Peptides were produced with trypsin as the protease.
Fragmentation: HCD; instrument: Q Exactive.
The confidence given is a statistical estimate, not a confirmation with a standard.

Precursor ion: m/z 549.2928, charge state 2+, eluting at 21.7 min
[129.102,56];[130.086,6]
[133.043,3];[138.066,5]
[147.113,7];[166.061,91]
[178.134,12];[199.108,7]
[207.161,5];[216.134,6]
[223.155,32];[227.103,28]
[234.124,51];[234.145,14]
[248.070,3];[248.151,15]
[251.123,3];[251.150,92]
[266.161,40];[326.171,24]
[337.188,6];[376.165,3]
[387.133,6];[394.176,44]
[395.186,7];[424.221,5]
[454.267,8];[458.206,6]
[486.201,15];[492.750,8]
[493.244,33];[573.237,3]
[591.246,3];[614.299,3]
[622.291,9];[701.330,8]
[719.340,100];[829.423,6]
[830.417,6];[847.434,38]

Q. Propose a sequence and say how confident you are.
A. IHKPEVC[+57.0215]SK (confidence 99%)

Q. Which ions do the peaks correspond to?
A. 147.113 (y1) | 234.145 (y2) | 394.176 (y3) | 493.244 (y4) | 622.291 (y5) | 719.340 (y6) | 847.434 (y7) | 424.221 (y7²⁺) | 492.750 (y8²⁺) | 251.150 (b2) | 129.102 (y1-H2O) | 130.086 (y1-NH3) | 216.134 (y2-H2O) | 376.165 (y3-H2O) | 701.330 (y6-H2O) | 829.423 (y7-H2O) | 223.155 (a2) | 199.108 (int PE-CO) | 227.103 (int PE) | 248.070 (int C[+57.0215]S) | 266.161 (int HK) | 326.171 (int PEV) | 454.267 (int KPEV) | 486.201 (int PEVC[+57.0215]) | 573.237 (int PEVC[+57.0215]S) | 133.043 (immonium C(cam))

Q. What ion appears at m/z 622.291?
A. mz=622.291; ion=y5; description=the last 5 residues (EVCSK), charge 1+

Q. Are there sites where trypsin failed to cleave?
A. No, none.

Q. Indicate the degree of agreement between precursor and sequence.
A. The mass error is +1.0 ppm, as the calculated m/z is 549.2922.

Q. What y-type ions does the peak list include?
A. y1, y2, y3, y4, y5, y6, y7 and y8.